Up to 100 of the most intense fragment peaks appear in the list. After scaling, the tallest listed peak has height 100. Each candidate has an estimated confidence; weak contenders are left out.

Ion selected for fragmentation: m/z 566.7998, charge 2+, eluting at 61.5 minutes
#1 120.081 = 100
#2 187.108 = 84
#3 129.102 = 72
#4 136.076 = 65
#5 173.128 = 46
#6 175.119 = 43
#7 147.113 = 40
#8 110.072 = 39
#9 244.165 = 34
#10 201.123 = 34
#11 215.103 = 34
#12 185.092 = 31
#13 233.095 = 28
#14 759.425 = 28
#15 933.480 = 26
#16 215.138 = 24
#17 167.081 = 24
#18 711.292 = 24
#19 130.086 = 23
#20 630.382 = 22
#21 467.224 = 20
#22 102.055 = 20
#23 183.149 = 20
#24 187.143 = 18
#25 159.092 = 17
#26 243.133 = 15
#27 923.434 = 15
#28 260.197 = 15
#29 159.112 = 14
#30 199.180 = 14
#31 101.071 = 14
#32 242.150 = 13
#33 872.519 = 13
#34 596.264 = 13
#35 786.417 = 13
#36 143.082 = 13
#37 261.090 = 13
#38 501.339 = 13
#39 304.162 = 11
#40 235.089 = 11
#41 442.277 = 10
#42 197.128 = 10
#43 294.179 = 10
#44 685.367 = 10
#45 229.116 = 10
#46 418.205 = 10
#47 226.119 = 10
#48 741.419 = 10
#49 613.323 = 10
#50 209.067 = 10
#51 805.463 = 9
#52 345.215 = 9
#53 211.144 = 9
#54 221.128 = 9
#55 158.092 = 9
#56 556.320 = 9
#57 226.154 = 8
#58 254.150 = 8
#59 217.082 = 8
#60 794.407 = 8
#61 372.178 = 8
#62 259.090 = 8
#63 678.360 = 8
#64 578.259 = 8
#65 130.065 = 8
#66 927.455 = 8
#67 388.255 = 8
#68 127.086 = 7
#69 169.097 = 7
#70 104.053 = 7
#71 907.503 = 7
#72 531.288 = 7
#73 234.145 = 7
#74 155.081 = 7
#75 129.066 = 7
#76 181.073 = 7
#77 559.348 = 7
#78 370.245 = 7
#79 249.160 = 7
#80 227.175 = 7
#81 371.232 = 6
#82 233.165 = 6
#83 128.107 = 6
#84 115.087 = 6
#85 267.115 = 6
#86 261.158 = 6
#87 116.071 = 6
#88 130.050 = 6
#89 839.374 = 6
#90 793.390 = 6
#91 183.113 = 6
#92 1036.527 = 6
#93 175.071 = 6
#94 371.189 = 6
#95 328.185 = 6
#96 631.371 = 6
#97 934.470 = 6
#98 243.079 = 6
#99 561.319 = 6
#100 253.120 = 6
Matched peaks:
- 147.113: y1
- 260.197: y2
- 388.255: y3
- 501.339: y4
- 630.382: y5
- 759.425: y6
- 261.090: b2
- 129.102: y1-H2O
- 130.086: y1-NH3
- 370.245: y3-H2O
- 371.232: y3-NH3
- 741.419: y6-H2O
- 243.079: b2-H2O
- 102.055: a1
- 233.095: a2
- 101.071: immonium Q
- 104.053: immonium M
Candidate: EMLEELQLK, very strong, 99%
Molecular formula: C49H85N11O17S; Precursor error: +0.4 ppm; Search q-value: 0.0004; From protein: Nucleolar protein 6 (Mat89Ba, Q8IH00); Residues: 98-106; Organism: Drosophila melanogaster

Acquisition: Sample organism: Drosophila melanogaster. Protein cleavage by trypsin. Precursors were fragmented using HCD; instrument: Q Exactive.